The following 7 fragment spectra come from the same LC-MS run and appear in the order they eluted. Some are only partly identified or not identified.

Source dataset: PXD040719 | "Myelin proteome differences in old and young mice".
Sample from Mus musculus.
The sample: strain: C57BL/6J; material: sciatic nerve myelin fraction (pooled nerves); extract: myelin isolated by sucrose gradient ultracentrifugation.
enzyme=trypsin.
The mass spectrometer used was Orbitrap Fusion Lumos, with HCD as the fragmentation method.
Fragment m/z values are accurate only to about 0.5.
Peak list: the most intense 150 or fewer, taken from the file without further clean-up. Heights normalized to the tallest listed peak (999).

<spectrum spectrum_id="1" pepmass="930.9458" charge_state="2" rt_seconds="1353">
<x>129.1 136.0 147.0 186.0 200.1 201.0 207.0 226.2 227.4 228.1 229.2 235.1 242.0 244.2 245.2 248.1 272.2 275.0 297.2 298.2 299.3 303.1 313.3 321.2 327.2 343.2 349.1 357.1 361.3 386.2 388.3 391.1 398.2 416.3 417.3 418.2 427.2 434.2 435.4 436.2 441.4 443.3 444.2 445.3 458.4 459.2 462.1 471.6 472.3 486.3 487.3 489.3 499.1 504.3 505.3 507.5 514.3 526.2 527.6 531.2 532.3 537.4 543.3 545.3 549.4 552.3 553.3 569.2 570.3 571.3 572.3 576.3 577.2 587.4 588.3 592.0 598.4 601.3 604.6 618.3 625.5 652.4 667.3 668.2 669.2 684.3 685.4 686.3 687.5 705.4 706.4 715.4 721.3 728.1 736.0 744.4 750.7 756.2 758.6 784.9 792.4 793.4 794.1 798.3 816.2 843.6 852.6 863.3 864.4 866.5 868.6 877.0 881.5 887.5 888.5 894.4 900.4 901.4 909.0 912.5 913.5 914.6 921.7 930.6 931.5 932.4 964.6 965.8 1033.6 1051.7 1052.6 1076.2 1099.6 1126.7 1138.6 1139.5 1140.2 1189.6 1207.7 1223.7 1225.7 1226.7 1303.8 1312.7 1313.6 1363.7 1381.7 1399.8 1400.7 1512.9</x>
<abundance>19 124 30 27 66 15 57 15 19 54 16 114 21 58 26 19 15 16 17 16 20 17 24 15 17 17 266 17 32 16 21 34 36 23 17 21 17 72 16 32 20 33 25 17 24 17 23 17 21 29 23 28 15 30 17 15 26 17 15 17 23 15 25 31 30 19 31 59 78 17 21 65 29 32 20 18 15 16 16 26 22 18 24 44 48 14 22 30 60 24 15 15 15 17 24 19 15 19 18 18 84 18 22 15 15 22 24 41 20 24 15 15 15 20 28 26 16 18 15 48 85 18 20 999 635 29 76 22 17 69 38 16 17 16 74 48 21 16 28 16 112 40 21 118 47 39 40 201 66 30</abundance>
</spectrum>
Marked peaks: 129.1: y1-H2O, 147.0: y1, 207.0: a2, 235.1: b2, 248.1: y2, 321.2: a3, 349.1: b3, 361.3: y3, 434.2: a4, 462.1: b4, 472.3: y4-NH3, 489.3: y4, 531.2: b5-H2O, 532.3: b5-NH3, 549.4: b5, 576.3: y5, 577.2: y5 M+1, 618.3: b6-H2O, 687.5: y6-H2O, 792.4: y7, 863.3: y8, 864.4: y8 M+1, 964.6: y9, 1033.6: y10-H2O, 1051.7: y10, 1207.7: y12-H2O, 1225.7: y12, 1226.7: y12 M+1, 1312.7: y13, 1313.6: y13 M+1, 1381.7: y14-H2O, 1399.8: y14, 1400.7: y14 M+1, 1512.9: y15
Leading candidate: YANLSSSSSTASESQLTK - confident, 99%
Modified residues: none
Precursor error: +1.2 ppm
Cleavages seen: 14 of 17
Protein's organism: Mus musculus

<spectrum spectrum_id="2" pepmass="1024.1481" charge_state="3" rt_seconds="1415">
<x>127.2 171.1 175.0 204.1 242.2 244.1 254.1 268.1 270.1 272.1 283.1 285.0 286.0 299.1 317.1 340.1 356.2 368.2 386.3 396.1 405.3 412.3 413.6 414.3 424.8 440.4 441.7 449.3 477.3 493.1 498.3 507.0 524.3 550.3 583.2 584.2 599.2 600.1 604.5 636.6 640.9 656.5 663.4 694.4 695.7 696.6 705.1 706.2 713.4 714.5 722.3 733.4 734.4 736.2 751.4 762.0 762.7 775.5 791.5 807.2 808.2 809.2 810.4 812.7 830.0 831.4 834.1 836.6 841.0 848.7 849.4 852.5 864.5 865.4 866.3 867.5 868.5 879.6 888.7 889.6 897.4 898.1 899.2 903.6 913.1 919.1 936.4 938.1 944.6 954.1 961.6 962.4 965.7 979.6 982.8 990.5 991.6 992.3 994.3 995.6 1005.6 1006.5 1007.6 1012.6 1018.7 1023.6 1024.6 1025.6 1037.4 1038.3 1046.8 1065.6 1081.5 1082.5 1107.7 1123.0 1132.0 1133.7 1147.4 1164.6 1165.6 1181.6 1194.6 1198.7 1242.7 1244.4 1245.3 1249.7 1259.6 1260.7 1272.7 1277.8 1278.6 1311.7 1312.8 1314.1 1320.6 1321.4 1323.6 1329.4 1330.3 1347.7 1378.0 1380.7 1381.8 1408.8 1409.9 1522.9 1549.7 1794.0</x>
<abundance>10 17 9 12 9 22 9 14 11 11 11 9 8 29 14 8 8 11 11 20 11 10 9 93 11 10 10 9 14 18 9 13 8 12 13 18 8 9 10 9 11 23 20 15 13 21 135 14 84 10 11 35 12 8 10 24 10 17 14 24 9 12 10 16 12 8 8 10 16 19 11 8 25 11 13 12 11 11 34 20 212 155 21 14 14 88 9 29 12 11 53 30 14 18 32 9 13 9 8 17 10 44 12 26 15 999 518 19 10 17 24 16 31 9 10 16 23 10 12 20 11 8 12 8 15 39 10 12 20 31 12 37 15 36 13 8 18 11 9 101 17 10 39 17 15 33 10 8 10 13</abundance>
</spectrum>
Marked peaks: 242.2: b3-H2O, 317.1: b4, 414.3: y4 or b5, 584.2: b7, 656.5: y13²⁺, 663.4: b8-H2O, 705.1: y14²⁺, 713.4: y7, 714.5: y7 M+1, 733.4: y15²⁺, 762.0: y16²⁺, 791.5: b9-H2O, 841.0: y18²⁺, 888.7: y19-H2O²⁺, 897.4: y19²⁺, 919.1: y29³⁺, 938.1: y30³⁺, 954.1: y20²⁺, 961.6: b11-H2O, 979.6: b11, 982.8: y21²⁺, 995.6: y10-NH3, 1012.6: y10, 1046.8: y22²⁺, 1132.0: y24²⁺, 1164.6: b13, 1165.6: b13 M+1, 1181.6: y12-NH3, 1198.7: y12, 1244.4: y26²⁺, 1259.6: b14-H2O, 1260.7: b14-NH3, 1277.8: b14, 1278.6: b14 M+1, 1311.7: y13, 1312.8: y13 M+1, 1329.4: y28²⁺ or b29²⁺, 1378.0: y29²⁺, 1408.8: y14, 1409.9: y14 M+1, 1522.9: y16, 1794.0: y19
Leading candidate: GDSGPP[Oxidation]GPQGLQGIP[Oxidation]GTGGPP[Oxidation]GENGKP[Oxidation]GEP[Oxidation]GPK - likely, 70%

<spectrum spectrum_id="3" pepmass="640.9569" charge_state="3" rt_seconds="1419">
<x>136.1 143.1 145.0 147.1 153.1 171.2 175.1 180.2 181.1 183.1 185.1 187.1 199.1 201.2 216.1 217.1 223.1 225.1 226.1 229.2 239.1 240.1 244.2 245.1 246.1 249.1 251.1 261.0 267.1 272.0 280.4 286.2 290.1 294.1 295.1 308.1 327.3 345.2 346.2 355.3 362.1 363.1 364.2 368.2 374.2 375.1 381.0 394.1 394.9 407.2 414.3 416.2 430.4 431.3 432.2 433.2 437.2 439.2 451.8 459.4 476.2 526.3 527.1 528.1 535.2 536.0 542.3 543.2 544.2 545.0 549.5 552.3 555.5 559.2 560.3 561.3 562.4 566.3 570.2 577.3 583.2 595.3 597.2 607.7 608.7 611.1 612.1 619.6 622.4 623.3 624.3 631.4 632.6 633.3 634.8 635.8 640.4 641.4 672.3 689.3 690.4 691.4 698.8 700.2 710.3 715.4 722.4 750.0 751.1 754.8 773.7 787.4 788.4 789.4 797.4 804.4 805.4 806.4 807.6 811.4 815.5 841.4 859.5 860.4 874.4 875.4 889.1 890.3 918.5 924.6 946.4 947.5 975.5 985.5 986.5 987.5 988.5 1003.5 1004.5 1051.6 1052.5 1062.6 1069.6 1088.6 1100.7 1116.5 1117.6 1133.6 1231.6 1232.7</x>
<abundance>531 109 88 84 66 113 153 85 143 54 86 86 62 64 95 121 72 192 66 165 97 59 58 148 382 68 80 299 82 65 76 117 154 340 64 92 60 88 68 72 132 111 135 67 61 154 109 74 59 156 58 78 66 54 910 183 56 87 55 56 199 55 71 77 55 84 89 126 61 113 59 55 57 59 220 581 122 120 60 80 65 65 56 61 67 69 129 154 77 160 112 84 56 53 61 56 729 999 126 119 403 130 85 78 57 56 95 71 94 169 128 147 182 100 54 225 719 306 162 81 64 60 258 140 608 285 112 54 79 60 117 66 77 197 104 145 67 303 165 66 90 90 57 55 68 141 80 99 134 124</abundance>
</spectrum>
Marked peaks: 136.1: immonium Y, 145.0: b2, 175.1: y1, 229.2: y2-NH3, 246.1: y2, 375.1: y3, 414.3: y4-H2O, 432.2: y4, 433.2: y4 M+1, 561.3: y5, 562.4: y5 M+1, 690.4: y6, 691.4: y6 M+1, 751.1: y14²⁺, 788.4: b7, 789.4: b7 M+1, 805.4: y7, 806.4: y7 M+1, 859.5: b8, 860.4: b8 M+1, 889.1: y16²⁺, 918.5: y8, 946.4: b9, 947.5: b9 M+1, 975.5: y9, 985.5: b10-H2O, 986.5: b10-H2O M+1, 1003.5: b10, 1004.5: b10 M+1, 1062.6: y10, 1116.5: b11, 1117.6: b11 M+1, 1133.6: y11, 1231.6: b12, 1232.7: b12 M+1
Leading candidate: GSYLTHEASGLDEQ[Deamidated]GEAR - likely, 75%

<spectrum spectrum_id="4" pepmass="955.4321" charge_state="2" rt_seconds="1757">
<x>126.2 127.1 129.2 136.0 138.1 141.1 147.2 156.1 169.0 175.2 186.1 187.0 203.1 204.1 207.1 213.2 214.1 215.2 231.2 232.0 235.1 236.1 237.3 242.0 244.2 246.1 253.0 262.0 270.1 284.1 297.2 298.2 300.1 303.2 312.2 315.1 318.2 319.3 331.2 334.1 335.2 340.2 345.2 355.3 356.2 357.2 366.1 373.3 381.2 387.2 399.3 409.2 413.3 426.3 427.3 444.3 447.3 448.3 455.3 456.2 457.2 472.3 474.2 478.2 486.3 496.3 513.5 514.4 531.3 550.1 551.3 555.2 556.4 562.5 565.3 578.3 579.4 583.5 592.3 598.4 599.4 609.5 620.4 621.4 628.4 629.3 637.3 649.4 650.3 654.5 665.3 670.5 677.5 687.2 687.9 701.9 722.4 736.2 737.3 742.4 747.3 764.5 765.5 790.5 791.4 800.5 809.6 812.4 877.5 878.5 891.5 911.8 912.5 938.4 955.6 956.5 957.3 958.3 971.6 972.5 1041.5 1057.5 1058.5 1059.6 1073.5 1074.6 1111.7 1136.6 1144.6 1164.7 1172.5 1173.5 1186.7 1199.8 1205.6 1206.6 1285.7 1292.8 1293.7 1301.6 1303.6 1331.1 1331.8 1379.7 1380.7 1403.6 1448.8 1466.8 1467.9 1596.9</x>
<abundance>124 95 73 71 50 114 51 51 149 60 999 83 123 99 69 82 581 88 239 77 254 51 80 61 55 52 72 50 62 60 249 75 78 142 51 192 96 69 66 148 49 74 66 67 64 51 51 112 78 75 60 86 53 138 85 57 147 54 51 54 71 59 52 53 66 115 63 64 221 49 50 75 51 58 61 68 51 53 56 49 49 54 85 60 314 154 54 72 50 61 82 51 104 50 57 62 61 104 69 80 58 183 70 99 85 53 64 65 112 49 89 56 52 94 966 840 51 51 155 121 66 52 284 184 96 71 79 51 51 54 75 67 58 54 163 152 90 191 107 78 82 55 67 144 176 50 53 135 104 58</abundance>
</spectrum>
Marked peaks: 136.0: immonium Y, 186.1: a2, 214.1: b2, 297.2: b3-H2O, 315.1: b3, 426.3: b4-H2O, 444.3: b4, 531.3: b5 or y4, 628.4: y5, 629.3: y5 M+1, 742.4: y6, 971.6: y9, 972.5: y9 M+1, 1041.5: y10-NH3, 1058.5: y10, 1059.6: y10 M+1, 1205.6: y11, 1206.6: y11 M+1, 1292.8: y12, 1293.7: y12 M+1, 1379.7: y13 or b14, 1448.8: y14-H2O, 1466.8: y14, 1467.9: y14 M+1
Leading candidate: NVTESSSFSGGDNPHVLY - confident, 99%
Modified residues: none
Precursor error: +0.3 ppm
Cleavages seen: 9 of 17
Protein's organism: Mus musculus

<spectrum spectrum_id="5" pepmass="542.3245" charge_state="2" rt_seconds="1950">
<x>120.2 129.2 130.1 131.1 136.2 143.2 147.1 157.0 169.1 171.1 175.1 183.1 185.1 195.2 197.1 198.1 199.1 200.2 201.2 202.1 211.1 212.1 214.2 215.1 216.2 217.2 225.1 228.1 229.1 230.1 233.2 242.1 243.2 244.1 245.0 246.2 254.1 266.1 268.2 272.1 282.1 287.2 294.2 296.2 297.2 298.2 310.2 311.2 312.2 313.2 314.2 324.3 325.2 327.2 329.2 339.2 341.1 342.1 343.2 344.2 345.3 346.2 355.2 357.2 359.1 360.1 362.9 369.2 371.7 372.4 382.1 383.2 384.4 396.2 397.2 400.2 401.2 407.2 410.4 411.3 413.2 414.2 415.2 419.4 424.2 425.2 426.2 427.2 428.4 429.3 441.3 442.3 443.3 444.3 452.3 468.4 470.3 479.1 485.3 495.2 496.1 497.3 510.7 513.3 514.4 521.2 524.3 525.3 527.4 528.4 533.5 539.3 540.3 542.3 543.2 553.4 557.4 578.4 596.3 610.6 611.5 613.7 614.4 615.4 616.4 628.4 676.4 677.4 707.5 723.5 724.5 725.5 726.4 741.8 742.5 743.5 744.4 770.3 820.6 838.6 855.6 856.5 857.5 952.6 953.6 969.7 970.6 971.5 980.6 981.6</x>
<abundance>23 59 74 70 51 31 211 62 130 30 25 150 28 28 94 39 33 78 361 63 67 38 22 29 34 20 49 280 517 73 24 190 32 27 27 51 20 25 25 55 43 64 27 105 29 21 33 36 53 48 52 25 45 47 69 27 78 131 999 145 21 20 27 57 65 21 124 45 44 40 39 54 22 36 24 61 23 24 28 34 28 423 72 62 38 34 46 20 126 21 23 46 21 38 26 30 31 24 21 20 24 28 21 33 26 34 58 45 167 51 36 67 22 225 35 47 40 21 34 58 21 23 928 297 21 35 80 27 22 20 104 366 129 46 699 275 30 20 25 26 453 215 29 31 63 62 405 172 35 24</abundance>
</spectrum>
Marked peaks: 147.1: y1, 201.2: a2, 211.1: b2-H2O, 228.1: y2-H2O, 229.1: b2, 246.2: y2, 324.3: b3-H2O, 342.1: b3, 343.2: y3, 362.9: y7-H2O²⁺, 414.2: y4, 415.2: y4 M+1, 428.4: y8²⁺, 442.3: a4, 452.3: b4-H2O, 470.3: b4, 527.4: y5, 528.4: y5 M+1, 539.3: b5-H2O, 557.4: b5, 614.4: y6, 615.4: y6 M+1, 723.5: b7-H2O, 724.5: y7-H2O or b7-NH3, 725.5: y7-NH3, 726.4: y7-NH3 M+1, 742.5: y7, 743.5: y7 M+1, 855.6: y8, 856.5: y8 M+1, 952.6: y9-H2O, 970.6: y9, 971.5: y9 M+1
Leading candidate: LN[Deamidated]IQSLAPVK - confident, 99%
Modified residues: deamidation on N2
Precursor error: +0.8 ppm
Cleavages seen: 9 of 9
Protein's organism: Mus musculus

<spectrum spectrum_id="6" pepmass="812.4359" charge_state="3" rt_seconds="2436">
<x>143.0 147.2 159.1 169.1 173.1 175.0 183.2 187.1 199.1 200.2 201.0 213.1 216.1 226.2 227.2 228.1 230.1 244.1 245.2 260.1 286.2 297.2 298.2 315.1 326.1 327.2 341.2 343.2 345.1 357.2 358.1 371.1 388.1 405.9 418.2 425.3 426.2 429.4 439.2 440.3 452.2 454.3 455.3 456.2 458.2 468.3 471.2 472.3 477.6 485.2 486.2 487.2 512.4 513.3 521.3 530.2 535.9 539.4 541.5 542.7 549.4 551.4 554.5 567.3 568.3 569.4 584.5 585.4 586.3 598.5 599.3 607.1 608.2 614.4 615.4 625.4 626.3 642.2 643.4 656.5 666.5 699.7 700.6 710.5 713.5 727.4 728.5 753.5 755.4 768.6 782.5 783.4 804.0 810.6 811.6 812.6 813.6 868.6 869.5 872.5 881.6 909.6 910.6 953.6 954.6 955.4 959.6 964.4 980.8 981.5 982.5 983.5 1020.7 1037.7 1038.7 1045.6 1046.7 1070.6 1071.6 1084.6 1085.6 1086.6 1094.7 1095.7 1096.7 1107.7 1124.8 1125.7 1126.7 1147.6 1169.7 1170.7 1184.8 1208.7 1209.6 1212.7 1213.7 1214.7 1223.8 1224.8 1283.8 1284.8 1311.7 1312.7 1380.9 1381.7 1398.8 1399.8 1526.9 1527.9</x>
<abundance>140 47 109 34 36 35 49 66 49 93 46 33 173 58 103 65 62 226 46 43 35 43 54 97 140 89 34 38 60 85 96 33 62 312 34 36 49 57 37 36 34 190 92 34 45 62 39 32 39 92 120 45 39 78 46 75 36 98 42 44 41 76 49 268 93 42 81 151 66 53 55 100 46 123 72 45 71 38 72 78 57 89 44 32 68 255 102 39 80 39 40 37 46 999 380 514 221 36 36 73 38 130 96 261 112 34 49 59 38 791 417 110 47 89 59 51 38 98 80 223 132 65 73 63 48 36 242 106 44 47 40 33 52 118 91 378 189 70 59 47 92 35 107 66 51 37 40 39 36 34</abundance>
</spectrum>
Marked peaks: 143.0: b1, 147.2: y1, 226.2: y2-H2O, 227.2: y2-NH3, 230.1: b2, 244.1: y2, 345.1: b3, 357.2: y3 or y6²⁺, 405.9: y7²⁺, 458.2: b4, 485.2: y4, 584.5: y5, 607.1: b10²⁺, 614.4: b5, 656.5: b11²⁺, 710.5: b6-NH3, 713.5: y6, 727.4: b6, 728.5: b6 M+1, 909.6: y8, 910.6: y8 M+1, 953.6: b8, 954.6: b8 M+1, 1037.7: y9, 1038.7: y9 M+1, 1084.6: b9, 1085.6: b9 M+1, 1094.7: y19-H2O²⁺, 1124.8: y10, 1125.7: y10 M+1, 1212.7: b10, 1213.7: b10 M+1, 1223.8: y11, 1224.8: y11 M+1, 1311.7: b11, 1312.7: b11 M+1, 1398.8: b12, 1399.8: b12 M+1, 1526.9: b13, 1527.9: b13 M+1
Leading candidate: [Carbamyl]-VSDIRLPEMQVSQVPEVQLPK - likely, 80%

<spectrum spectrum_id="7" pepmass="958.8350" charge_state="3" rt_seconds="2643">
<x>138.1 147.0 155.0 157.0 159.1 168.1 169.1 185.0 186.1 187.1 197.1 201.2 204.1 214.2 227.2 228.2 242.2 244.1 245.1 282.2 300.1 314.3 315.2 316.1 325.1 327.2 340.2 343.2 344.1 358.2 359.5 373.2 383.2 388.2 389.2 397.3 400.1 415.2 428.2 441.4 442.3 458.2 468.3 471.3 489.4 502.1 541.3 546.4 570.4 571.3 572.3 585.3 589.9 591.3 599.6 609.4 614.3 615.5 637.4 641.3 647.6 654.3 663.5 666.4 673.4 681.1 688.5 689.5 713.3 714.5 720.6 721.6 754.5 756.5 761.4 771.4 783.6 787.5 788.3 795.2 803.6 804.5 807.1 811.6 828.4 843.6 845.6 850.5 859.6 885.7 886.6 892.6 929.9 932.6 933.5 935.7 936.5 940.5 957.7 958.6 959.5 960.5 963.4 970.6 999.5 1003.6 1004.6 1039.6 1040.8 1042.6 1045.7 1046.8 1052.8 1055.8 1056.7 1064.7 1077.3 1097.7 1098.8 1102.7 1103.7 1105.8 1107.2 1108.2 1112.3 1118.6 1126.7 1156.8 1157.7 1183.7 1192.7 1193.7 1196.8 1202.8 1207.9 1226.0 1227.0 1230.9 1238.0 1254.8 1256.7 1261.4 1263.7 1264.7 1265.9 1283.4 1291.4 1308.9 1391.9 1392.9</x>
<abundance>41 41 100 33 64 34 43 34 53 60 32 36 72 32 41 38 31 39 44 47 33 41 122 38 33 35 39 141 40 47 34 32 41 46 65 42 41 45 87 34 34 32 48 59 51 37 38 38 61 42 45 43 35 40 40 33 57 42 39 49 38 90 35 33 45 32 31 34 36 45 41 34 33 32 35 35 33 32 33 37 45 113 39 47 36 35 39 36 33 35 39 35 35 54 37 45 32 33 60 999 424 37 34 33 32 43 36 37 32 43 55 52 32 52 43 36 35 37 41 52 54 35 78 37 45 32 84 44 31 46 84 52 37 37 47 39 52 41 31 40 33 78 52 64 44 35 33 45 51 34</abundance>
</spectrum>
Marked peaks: 147.0: y1, 159.1: a2, 187.1: b2, 315.2: b3, 343.2: y3, 428.2: b4, 541.3: b5, 570.4: y5, 637.4: b6-NH3, 654.3: b6, 673.4: y6, 804.5: y7, 932.6: y8, 933.5: y8 M+1, 970.6: b9, 1045.7: y9, 1192.7: y10, 1193.7: y10 M+1, 1263.7: y11, 1391.9: y12, 1392.9: y12 M+1
Leading candidate: GEQILLSDNAASLAVQAFLQMCNLPVK isolated at M+1 - probable, 95%
Modified residues: none
Cleavages seen: 16 of 26
Protein's organism: Mus musculus